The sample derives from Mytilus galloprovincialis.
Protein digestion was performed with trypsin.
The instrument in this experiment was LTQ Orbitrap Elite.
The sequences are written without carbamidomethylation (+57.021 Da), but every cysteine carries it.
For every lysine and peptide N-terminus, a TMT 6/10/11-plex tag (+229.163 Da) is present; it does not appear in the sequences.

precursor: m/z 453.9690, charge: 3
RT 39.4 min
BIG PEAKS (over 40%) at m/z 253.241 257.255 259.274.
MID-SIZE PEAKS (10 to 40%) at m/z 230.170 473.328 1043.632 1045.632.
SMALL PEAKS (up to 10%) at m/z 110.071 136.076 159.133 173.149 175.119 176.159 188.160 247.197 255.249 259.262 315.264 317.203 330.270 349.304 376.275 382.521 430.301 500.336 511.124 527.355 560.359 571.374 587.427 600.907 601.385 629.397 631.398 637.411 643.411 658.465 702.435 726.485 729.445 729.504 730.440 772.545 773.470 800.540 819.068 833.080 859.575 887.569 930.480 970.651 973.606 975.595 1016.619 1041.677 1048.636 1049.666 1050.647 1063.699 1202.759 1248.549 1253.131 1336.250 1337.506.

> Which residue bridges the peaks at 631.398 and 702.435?
Gap 71.037: alanine (A), residue mass 71.037.

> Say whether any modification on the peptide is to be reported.
No, none to report.

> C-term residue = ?
Lysine [K].

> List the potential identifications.
KAAASPK [confident, 99%]

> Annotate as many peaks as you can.
tag ion (230.17), y1 (376.28), y2 (473.33), y3 (560.36), b1 (587.43), y4 (631.40), b2 (658.47), y5 (702.44), b3 (729.50), a4 (772.55), y6 (773.47), b4 (800.54), a5 (859.58), b5 (887.57)

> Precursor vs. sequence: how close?
Theoretical m/z 453.9691; mass error -0.2 ppm.

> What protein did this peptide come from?
Antigen KI-67 (MGAL_10B066930, A0A8B6CXX8), residues 1426 to 1432 (not unique: other genes encoding it, 1).